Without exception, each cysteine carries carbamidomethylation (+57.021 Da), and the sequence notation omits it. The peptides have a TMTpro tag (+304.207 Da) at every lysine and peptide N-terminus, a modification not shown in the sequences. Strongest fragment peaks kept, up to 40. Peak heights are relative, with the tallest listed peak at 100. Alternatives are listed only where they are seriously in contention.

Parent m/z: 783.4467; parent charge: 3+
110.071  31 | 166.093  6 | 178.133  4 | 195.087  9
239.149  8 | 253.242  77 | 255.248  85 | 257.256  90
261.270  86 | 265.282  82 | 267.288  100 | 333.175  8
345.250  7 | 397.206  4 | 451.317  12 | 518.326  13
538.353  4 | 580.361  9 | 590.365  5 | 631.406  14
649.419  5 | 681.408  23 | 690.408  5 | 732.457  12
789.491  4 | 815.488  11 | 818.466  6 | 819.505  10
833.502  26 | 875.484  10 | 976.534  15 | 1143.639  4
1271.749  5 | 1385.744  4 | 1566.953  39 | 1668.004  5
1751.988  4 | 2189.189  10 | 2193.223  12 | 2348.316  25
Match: NVLTTPETVLTGHTEK (99%)
Theoretical neutral mass: 2347.3244 Da | Precursor mass error: -2.6 ppm | Backbone bonds with an ion: 10 of 15 | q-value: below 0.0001 | Residues whose order the peaks leave open: N1-V2, P6-L10
Peak assignments: 451.317 (y1+) | 580.361 (y2+) | 681.408 (y3+) | 818.466 (y4+) | 875.484 (y5+) | 976.534 (y6+) | 518.326 (b2+) | 631.406 (b3+) | 732.457 (b4+) | 833.502 (b5+) | 815.488 (b5-H2O+) | 2348.316 (parent+) | 110.071 (H immonium)

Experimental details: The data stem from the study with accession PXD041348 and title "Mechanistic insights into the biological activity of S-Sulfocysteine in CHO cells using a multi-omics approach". Origin (species): Cricetulus griseus. The protein sample was treated with trypsin for digestion. These spectra were measured on timsTOF Pro.